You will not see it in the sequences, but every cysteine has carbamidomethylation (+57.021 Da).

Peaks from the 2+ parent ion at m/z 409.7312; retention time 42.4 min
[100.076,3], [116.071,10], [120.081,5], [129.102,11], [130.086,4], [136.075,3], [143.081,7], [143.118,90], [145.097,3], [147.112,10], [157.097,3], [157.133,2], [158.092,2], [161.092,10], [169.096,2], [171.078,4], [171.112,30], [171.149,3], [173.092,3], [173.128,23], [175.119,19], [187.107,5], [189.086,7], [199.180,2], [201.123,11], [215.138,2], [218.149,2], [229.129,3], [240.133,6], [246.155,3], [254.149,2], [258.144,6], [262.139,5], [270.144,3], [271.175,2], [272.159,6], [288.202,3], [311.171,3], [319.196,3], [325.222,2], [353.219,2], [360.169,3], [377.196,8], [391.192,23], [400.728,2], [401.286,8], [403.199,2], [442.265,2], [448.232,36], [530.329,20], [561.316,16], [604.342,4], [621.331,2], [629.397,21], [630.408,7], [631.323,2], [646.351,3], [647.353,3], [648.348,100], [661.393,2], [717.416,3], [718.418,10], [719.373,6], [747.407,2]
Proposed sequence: AVSLAMAR (99%)
Modifications: none; Share of listed intensity explained: 63%; Bonds covered: 6 of 7; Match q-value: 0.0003; Source protein: Proteasome subunit beta (AXG93_1772s1000, A0A176WGP5); Taxon: Marchantia polymorpha; Observed mass: 817.448 Da; Stretches of unproven order: A1-V2
Labelled peaks:
175.119 y1
246.155 y2
377.196 y3
448.232 y4
561.316 y5
648.348 y6
171.112 b2
258.144 b3
442.265 b5
158.092 y1-NH3
229.129 y2-NH3
360.169 y3-NH3
631.323 y6-NH3
240.133 b3-H2O
353.219 b4-H2O
143.118 a2
400.728 prec-H2O++
169.096 int. VS-H2O
173.128 int. SL-CO
187.107 int. VS
201.123 int. SL
254.149 int. SLA-H2O
272.159 int. SLA
403.199 int. SLAM

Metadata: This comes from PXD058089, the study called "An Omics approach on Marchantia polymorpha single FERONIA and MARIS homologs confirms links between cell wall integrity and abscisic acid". Sample origin: Marchantia polymorpha. Sample conditions: run type: fraction series; material: thallus with rhizoids; pooled conditions: Tak-1, Tak-2, Mpfer-1, Mpmri-1; extract: strong cation exchange fractionation; fraction: SCX fraction 6. Proteins were proteolysed with trypsin. Mass spectrometer Q Exactive Plus, fragmentation HCD.